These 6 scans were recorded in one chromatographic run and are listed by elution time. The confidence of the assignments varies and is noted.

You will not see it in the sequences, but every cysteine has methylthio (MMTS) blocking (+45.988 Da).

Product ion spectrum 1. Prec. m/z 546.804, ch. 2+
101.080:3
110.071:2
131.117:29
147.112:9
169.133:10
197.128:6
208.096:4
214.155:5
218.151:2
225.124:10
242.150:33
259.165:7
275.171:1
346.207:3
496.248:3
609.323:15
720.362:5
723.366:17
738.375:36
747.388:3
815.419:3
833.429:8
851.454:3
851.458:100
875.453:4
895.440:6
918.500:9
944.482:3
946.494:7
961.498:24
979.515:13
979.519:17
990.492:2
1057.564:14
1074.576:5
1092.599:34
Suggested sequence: unknown
Measured neutral mass: 1091.593 Da

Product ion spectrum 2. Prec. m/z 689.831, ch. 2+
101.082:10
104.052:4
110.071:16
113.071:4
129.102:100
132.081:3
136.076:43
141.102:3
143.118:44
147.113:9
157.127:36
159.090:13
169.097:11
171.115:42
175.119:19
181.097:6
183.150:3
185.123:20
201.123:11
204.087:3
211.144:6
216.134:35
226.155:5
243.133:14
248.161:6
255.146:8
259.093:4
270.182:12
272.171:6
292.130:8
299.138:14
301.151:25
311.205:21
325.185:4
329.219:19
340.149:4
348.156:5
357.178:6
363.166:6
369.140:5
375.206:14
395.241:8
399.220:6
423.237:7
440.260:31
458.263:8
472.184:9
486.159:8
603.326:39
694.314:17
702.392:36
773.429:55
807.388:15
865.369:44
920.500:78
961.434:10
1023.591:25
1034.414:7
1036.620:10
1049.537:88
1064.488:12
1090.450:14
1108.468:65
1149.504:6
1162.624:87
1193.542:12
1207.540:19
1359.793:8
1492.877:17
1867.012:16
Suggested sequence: ALEEQLDAEMTK via the M+1 peak (0.55); else something else (0.45)
Measured neutral mass: 1377.647 Da (M+1 peak)
Interpreted peaks: 104.052 imm(M), 129.102 y1-18, 147.113 y1, 248.161 y2, 694.314 y6, 807.388 y7, 1064.488 y9, 1193.542 y10

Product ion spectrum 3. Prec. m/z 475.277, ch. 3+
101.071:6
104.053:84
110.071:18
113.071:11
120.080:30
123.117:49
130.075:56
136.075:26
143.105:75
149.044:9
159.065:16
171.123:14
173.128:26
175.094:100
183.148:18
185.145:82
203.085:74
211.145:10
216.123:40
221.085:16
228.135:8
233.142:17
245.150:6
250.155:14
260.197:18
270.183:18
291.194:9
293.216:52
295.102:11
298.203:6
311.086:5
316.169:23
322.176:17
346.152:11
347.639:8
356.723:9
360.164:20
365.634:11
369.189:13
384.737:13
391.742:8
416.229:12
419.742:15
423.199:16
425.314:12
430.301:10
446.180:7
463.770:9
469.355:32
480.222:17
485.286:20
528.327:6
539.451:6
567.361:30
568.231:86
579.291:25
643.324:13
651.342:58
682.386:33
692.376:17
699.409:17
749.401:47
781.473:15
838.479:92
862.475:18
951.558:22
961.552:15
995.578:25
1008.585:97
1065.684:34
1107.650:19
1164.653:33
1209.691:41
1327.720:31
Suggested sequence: MALVGLGVDHAVLK via the M+1 peak (0.99)
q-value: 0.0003; Measured neutral mass: 1422.809 Da (M+1 peak)
Interpreted peaks: 104.053 imm(M), 110.071 imm(H), 203.085 b2, 228.135 int(GLG), 260.197 y2, 270.183 int(LVG), 316.169 b3, 419.742 y8(2+), 423.199 int(VDHA), 430.301 y4, 567.361 y5, 682.386 y6, 838.479 y8, 951.558 y9, 1008.585 y10, 1107.650 y11

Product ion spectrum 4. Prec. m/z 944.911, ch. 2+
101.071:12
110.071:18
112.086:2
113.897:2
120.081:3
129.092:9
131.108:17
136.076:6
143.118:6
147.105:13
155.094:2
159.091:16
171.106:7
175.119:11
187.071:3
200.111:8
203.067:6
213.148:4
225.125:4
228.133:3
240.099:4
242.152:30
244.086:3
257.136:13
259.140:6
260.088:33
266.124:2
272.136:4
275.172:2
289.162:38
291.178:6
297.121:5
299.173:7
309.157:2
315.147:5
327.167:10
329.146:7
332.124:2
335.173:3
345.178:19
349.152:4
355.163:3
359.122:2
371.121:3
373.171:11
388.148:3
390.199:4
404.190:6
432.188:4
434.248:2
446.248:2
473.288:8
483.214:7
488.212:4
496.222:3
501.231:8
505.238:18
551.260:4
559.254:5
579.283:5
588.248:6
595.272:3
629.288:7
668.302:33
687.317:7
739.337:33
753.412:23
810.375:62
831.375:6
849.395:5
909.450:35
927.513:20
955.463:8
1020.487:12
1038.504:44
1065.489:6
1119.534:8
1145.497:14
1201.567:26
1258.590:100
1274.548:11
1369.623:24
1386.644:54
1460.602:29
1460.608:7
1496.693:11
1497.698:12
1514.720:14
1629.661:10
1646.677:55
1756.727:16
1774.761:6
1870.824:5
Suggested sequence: IQWGEECQDYRVGMK via the M+1 peak (0.99)
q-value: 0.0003; From protein: Vitellogenin-like (AOXY_G13922, A0AAD8G1Q3); Measured neutral mass: 1887.807 Da (M+1 peak)
Interpreted peaks: 101.071 imm(Q), 112.086 imm(R-17), 136.076 imm(Y), 159.091 imm(W), 225.125 b2-17, 242.152 b2, 335.173 y3, 434.248 y4, 753.412 y6, 1145.497 y9, 1274.548 y10, 1460.602 y12, 1629.661 y13-17, 1646.677 y13, 1756.727 y14-18, 1774.761 y14

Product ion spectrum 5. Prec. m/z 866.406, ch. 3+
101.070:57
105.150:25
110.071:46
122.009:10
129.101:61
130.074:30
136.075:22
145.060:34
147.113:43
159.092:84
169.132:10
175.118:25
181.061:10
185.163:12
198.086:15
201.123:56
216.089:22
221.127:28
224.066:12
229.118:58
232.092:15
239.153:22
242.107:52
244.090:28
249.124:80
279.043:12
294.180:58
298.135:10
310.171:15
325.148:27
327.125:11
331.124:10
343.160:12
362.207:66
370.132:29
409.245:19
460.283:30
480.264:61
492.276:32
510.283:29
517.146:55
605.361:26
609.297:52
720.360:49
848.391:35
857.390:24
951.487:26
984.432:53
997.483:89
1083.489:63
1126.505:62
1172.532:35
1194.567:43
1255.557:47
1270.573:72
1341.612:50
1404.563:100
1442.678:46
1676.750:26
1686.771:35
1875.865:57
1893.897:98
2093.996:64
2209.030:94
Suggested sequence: DGSQDTVSLNHTFNETQIEWFK via the M+1 peak (0.98)
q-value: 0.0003; From protein: Aconitate hydratase, mitochondrial (AOXY_G33950, A0AAD8CIW6); Measured neutral mass: 2596.196 Da (M+1 peak)
Interpreted peaks: 101.070 imm(Q), 110.071 imm(H), 129.101 y1-18, 145.060 a2, 147.113 y1, 159.092 imm(W), 232.092 a3, 294.180 y2, 331.124 int(SQD), 370.132 b4-18, 480.264 y3, 609.297 y4, 951.487 y7, 1194.567 y9, 1255.557 b12, 1341.612 y10, 1442.678 y11, 1676.750 y13-17, 1875.865 y15-18, 1893.897 y15, 2093.996 y17, 2209.030 y18

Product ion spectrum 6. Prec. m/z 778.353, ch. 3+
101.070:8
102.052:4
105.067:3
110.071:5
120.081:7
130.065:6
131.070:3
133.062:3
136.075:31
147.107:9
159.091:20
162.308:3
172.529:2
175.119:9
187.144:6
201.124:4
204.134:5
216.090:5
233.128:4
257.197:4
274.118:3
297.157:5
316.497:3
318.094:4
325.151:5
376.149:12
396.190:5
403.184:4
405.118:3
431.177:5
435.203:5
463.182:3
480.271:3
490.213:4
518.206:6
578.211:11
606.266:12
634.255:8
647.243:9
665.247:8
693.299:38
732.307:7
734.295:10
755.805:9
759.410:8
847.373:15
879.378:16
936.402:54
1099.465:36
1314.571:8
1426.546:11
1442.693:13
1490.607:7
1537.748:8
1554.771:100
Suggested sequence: LTDSPCALVASQYGWSGNMER via the M+2 peak (0.90)
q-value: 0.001; Measured neutral mass: 2332.037 Da (M+2 peak)
Interpreted peaks: 101.070 imm(Q), 136.075 imm(Y), 159.091 imm(W), 175.119 y1, 187.144 a2, 274.118 int(WS), 318.094 int(PCA), 431.177 int(PCAL), 435.203 y3, 606.266 y5, 693.299 y6, 734.295 b7, 847.373 b8, 879.378 y7, 936.402 y8, 1099.465 y9, 1314.571 y11

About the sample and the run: The sample was obtained from Acipenser baerii. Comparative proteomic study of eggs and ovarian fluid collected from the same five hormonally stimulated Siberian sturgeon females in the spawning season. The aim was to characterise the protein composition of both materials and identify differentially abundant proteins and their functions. Egg proteins extracted in urea/CHAPS lysis buffer; FASP digestion with TCEP/MMTS and trypsin; Evosep One 88 min gradient on C18 AQ column; Orbitrap Exploris 480 data-dependent acquisition, top 40, HCD NCE 30%. enzyme=trypsin. Instrument of acquisition: Orbitrap Exploris 480.